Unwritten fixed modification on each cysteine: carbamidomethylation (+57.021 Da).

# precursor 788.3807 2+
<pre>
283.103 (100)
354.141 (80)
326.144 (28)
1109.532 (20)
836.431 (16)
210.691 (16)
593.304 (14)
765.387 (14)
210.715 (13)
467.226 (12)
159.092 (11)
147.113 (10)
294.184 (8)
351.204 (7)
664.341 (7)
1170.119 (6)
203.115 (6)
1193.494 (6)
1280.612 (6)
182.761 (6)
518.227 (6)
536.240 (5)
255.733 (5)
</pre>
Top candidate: [Gln->pyro-Glu]-QGNALSWATAGGQGFK (secure, 99%)
Modifications: cyclisation to pyroglutamate on the N-terminus; Formula: C70H102N20O22; Theoretical neutral mass: 1574.7478 Da; Mass error: -0.6 ppm; Bonds covered: 10 of 15; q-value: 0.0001; Taxon: Cupriavidus necator; Observed mass: 1574.747 Da
Peak assignments: 147.11 y1, 159.09 imm W, 283.10 b3, 294.18 y2, 326.14 a4, 351.20 y3, 354.14 b4, 467.23 b5, 536.24 b6-H2O, 593.30 y6, 664.34 y7, 765.39 y8, 836.43 y9, 1109.53 y11

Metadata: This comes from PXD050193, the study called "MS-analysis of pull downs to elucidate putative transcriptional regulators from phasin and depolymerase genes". Origin (species): Cupriavidus necator H16. The sample: strain: Re2058/pCB113 (derived from H16); material: promoter pull-down eluate from crude protein extract; medium: mineral salts medium with canola oil and urea; treatment: promoter DNA pull-down. Cleaved with trypsin. Which instrument? Q Exactive HF. Processing: isotope clusters collapsed and converted to charge 1; other peaks left as measured.